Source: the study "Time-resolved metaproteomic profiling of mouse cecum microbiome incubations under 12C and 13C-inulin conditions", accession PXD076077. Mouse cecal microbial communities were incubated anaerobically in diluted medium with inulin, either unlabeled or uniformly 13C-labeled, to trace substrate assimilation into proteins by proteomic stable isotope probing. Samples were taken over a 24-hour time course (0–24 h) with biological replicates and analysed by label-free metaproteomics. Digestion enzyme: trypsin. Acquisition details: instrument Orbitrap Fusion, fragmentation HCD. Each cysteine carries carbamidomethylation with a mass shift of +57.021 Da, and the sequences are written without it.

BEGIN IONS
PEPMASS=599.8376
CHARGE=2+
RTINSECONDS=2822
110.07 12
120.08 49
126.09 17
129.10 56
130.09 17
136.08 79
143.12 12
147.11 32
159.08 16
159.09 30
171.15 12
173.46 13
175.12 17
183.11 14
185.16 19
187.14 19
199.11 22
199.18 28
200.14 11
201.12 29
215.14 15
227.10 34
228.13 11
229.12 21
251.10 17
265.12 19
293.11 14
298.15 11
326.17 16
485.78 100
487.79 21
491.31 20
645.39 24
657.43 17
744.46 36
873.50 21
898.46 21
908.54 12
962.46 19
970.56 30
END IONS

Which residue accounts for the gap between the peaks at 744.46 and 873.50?
Observed 129.04, residue mass 129.04, matched to glutamate (E).

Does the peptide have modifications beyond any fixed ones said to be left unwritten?
No, none to report.

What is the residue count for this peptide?
The peptide is 11 residues long.

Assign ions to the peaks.
147.11 is y1, 645.39 is y6, 744.46 is y7, 873.50 is y8, 970.56 is y9, 485.78 is y9 2+, 229.12 is b2, 326.17 is b3, 129.10 is y1-H2O, 130.09 is y1-NH3, 200.14 is y2-H2O, 201.12 is a2

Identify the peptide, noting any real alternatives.
IDPEVLNSLAK - secure, 99%

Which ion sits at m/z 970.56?
At m/z 970.56 the ion is y9, which denotes the last 9 residues (PEVLNSLAK), charge 1+.

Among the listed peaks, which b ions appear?
b2 and b3.

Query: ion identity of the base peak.
The signal at m/z 485.78 is annotated y9 2+: the last 9 residues (PEVLNSLAK), charge 2+.